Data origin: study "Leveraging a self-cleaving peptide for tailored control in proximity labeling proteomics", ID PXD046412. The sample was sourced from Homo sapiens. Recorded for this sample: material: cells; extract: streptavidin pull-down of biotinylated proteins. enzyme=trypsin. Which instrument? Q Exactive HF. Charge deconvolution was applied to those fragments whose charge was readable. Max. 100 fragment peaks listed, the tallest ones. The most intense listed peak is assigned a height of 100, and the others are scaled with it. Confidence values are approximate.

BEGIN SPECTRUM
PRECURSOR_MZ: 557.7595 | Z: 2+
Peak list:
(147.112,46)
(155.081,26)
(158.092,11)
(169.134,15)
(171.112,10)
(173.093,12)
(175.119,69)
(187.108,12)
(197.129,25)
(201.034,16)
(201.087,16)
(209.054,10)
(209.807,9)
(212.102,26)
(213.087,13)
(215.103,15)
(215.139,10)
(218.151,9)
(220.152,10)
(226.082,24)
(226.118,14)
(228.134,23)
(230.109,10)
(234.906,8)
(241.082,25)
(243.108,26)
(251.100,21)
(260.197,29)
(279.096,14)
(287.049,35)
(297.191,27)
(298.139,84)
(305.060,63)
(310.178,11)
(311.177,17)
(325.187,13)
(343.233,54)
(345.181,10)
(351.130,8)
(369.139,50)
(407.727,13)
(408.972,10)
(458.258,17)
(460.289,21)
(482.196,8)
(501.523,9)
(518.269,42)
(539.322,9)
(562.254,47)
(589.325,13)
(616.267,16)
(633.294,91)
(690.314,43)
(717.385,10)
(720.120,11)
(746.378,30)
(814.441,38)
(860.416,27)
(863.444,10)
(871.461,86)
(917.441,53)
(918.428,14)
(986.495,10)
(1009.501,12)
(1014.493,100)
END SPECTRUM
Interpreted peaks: [(175.119, "y1 +R"), (518.269, "y4 +NQT"), (633.294, "y5 +D"), (746.378, "y6 +I"), (241.082, "b2 +[-17.0265]-QE"), (369.139, "b3 +Q"), (158.092, "y1-NH3"), (616.267, "y5-NH3"), (351.130, "b3-H2O"), (213.087, "a2")]
Possible sequences: {"[-17.0265]-QEQIDNQTR": "99%"}
Elemental formula: C44H71N15O19; Calculated mass: 1113.5051 Da; Mass error: -0.6 ppm; Cleavages seen: 5 of 8; Protein match: Spectrin alpha chain, non-erythrocytic 1 (SPTAN1, Q13813); Protein positions: 1046-1054; Order taken from the database: Q1-E2, N6-T8